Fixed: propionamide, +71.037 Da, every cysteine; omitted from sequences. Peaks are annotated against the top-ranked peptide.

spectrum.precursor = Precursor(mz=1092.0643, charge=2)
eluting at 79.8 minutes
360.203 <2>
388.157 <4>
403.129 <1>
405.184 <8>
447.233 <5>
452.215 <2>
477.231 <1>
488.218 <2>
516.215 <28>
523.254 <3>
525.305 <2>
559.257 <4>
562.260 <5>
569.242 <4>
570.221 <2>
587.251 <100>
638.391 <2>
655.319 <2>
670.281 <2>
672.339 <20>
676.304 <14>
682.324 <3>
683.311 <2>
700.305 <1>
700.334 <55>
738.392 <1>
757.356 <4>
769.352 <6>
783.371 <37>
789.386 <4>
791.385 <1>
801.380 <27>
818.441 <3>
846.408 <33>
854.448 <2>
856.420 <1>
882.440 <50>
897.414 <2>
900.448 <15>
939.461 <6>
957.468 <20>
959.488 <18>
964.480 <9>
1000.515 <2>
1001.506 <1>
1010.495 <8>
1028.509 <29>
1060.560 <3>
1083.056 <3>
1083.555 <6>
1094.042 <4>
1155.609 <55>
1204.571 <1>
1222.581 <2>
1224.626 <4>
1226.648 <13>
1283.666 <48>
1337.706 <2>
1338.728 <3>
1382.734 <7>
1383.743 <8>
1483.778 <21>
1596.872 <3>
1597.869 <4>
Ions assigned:
360.203 → y4
447.233 → y5 +S
562.260 → y6 +D
676.304 → y7 +N
789.386 → y8 +L
846.408 → y9 +G
959.488 → y10 +I
1155.609 → y12 +PV
1226.648 → y13 +A
1283.666 → y14 +G
1382.734 → y15 +V
1483.778 → y16 +T
1596.872 → y17 +I
388.157 → b3 +[Formyl]-IMD
516.215 → b4 +Q
587.251 → b5 +A
700.334 → b6 +I
801.380 → b7 +T
900.448 → b8 +V
957.468 → b9 +G
1028.509 → b10 +A
1224.626 → b12 +PV
1337.706 → b13 +I
569.242 → b5-18
570.221 → b5-17
682.324 → b6-18
683.311 → b6-17
783.371 → b7-18
882.440 → b8-18
939.461 → b9-18
1010.495 → b10-18
488.218 → a4
559.257 → a5
672.339 → a6
1000.515 → a10
1083.056 → prec-18^2
1083.555 → prec-17^2
1383.743 → y15+i
1597.869 → y17+i
Sequences that fit: {"[Formyl]-IMDQAITVGAPVIGLNDSGGAR": "fairly high, 90%"}
Modifications: formylation on the N-terminus
Molecular formula: C92H155N27O32S
Calculated mass: 2182.1052 Da
Explained intensity: 91%
Protein: Propionyl-CoA carboxylase beta chain, mitochondrial (PCCB, P05166)
Observed mass: 2182.114 Da

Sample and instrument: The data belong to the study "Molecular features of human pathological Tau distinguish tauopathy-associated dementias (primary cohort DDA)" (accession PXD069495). This one is from Homo sapiens. Recorded for this sample: material: cerebral cortex; clinical group: chronic traumatic encephalopathy; extract: sarkosyl-insoluble fraction. Enzymatic digestion was performed using trypsin. Acquisition instrument: timsTOF Pro.